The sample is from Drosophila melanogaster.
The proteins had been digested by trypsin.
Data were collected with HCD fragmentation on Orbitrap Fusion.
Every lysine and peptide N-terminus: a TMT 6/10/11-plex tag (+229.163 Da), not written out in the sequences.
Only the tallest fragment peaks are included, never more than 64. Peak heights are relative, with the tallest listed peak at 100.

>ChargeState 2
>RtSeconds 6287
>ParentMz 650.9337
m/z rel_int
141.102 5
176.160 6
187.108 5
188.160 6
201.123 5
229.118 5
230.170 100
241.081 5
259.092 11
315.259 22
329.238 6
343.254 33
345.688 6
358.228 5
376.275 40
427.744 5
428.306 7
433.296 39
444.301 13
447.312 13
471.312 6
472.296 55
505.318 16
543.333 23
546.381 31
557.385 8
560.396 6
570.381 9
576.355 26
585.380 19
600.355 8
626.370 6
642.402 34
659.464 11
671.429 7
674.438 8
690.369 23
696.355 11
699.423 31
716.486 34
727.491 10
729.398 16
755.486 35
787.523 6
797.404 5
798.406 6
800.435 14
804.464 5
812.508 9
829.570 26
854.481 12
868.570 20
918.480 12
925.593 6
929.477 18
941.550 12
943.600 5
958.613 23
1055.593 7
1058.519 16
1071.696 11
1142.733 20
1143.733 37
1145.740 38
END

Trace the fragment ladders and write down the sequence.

For the precursor at m/z 650.9337 in charge state 2+, the neutral mass is 1299.853 Da.

y ions in order from the C-terminus, measured from water plus a proton (19.018):
y1 376.275: +357.257 = K(+229.16)
y2 433.296: +57.021 = G
y3 546.381: +113.085 = L/I
y4 659.464: +113.083 = L/I
y5 716.486: +57.022 = G
y6 829.570: +113.084 = L/I
y7 958.613: +129.043 = E
Spacing between the final y ion and MH+: 342.25 = L/I with the terminal +229.16

b ladder, read from the N-terminal end, beginning with a proton (1.007):
b1 343.254: +342.247 = L/I with the terminal +229.16
b2 472.296: +129.042 = E
b3 585.380: +113.084 = L/I
b4 642.402: +57.022 = G
b5 755.486: +113.084 = L/I
b6 868.570: +113.084 = L/I
b7 925.593: +57.023 = G
Subtract the last b ion from the whole peptide (MH+, less water): 357.26 = K(+229.16)

Match = LELGLLGK, mass (calc.) = 1299.853 Da. Caveat: nothing in these steps tells L from I.

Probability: 99%
Identified fragments:
376.275,y1
433.296,y2
546.381,y3
659.464,y4
716.486,y5
829.570,y6
958.613,y7
343.254,b1
472.296,b2
585.380,b3
642.402,b4
755.486,b5
868.570,b6
925.593,b7
315.259,a1
444.301,a2
557.385,a3
727.491,a5
230.170,intact tag